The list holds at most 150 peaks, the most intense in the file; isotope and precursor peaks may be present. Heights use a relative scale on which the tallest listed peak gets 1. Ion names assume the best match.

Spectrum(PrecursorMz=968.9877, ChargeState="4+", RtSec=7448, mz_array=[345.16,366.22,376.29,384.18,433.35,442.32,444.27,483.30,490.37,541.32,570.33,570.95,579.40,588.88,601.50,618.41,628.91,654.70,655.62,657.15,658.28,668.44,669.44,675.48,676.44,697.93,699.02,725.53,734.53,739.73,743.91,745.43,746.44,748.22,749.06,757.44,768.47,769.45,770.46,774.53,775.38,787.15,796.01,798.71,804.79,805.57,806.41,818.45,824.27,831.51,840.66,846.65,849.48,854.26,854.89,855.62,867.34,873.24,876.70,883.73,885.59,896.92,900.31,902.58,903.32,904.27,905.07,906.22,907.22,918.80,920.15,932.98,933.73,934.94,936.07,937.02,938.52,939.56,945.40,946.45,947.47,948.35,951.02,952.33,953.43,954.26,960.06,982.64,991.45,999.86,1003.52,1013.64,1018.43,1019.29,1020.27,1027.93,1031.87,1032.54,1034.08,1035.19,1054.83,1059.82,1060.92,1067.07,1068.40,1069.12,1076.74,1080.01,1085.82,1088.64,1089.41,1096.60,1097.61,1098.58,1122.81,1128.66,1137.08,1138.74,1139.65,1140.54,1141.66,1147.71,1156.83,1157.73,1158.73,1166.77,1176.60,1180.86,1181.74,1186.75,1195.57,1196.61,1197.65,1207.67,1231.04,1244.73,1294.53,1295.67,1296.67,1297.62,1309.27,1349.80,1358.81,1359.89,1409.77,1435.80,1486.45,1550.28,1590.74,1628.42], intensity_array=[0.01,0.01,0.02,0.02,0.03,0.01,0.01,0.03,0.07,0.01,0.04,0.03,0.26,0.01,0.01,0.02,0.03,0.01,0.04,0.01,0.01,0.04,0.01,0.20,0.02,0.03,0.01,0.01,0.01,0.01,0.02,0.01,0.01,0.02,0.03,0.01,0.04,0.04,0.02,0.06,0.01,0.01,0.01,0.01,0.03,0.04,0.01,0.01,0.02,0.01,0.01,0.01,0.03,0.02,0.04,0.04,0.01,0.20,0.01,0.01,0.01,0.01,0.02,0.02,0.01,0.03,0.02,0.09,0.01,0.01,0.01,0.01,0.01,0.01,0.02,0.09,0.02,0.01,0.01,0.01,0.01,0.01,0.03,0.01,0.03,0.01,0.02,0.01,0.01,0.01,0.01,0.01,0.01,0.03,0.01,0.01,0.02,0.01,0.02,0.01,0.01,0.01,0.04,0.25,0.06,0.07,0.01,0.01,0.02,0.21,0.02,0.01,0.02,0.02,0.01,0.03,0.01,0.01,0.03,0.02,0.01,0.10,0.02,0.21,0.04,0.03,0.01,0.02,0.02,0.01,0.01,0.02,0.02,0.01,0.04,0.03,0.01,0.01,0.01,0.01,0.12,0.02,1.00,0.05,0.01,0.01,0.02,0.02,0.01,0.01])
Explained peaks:
  433.35 y2
  490.37 y3
  618.41 y4
  675.48 y5
  774.53 y6
  902.58 y7
  1157.73 y10
  579.40 y10++
  628.91 y11++
  849.48 y15++
  906.22 y16++
  1088.64 b17++
  1180.86 b19++
  1244.73 b20++
  1309.27 b21++
  1358.81 b22++
  1486.45 b25++
  1349.80 b22-H2O++
  676.44 y5 M+1
  775.38 y6 M+1
  1158.73 y10 M+1
Top hit: (+229.16)-DTVQESYENVDSLESHIPSQEVPGTQVGQGGK(+229.16), probability 0.99
Modifications: a TMT 6/10/11-plex tag on the N-terminus and a TMT 6/10/11-plex tag on K32; Calculated mass: 3871.9118 Da; Precursor mass error: +2.6 ppm; Share of listed intensity explained: 47%; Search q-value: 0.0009; Taxon: Homo sapiens; Order not fixed by the main ion series: D1-H16, P18-S19, P23-T25, G31-K32

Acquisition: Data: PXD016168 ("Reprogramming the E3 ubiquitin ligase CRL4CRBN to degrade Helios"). Source organism: Homo sapiens. The sample: run type: fraction series; strain: Jurkat; material: cells; health: T-cell acute lymphoblastic leukemia cell line; time: 4 hours; tmt channels: vehicle (DMSO) x3, ALV1 1 µM, ALV2 1 µM; fraction: 10. The protein sample was treated with trypsin for digestion. Acquisition: CID on Orbitrap Fusion Lumos. Fragments were measured at unit resolution, so match them within 0.5 m/z.